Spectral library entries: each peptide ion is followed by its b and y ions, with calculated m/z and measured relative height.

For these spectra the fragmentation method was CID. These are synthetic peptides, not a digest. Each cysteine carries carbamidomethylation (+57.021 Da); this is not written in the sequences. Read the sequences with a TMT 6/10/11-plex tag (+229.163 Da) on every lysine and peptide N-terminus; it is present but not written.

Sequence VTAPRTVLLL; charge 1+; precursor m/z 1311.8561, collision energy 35
430.286 12 b2
457.338 4 y4
501.323 32 b3
598.376 1 b4
714.487 2 y6
754.477 23 b5
811.540 50 y7
855.525 12 b6
882.577 34 y8
954.593 11 b7
983.625 12 y9
1067.677 25 b8
1180.761 100 b9

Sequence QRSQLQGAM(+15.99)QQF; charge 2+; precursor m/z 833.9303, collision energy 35
294.145 4 y2
358.229 5 b1
422.203 4 y3
485.785 6 b6^2+
514.330 11 b2
549.815 16 b8^2+
569.239 7 y4
601.362 5 b3
623.332 5 b9^2+
640.276 5 y5
655.320 27 y11^2+
687.362 47 b10^2+
697.297 16 y6
729.421 22 b4
751.391 100 b11^2+
825.356 49 y7
842.505 16 b5
938.440 6 y8
970.563 38 b6
1027.585 8 b7
1066.499 1 y9
1098.622 23 b8
1153.531 4 y10
1245.657 13 b9
1309.632 8 y11
1373.716 7 b10

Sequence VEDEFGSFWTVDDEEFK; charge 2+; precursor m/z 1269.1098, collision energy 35
376.276 7 y1
458.281 16 b2
523.344 28 y2
573.308 100 b3
606.303 2 y8^2+
652.387 24 y3
702.351 35 b4
781.429 87 y4
844.904 3 y12^2+
849.419 26 b5
896.456 97 y5
906.441 24 b6
982.959 2 y14^2+
993.473 43 b7
1011.483 73 y6
1040.473 1 y15^2+
1110.552 34 y7
1140.541 49 b8
1211.599 63 y8
1326.620 36 b9
1397.679 63 y9
1427.668 24 b10
1526.736 23 b11
1544.747 31 y10
1631.779 17 y11
1641.763 72 b12
1688.801 38 y12
1756.790 69 b13
1835.869 33 y13
1885.833 13 b14
1964.911 47 y14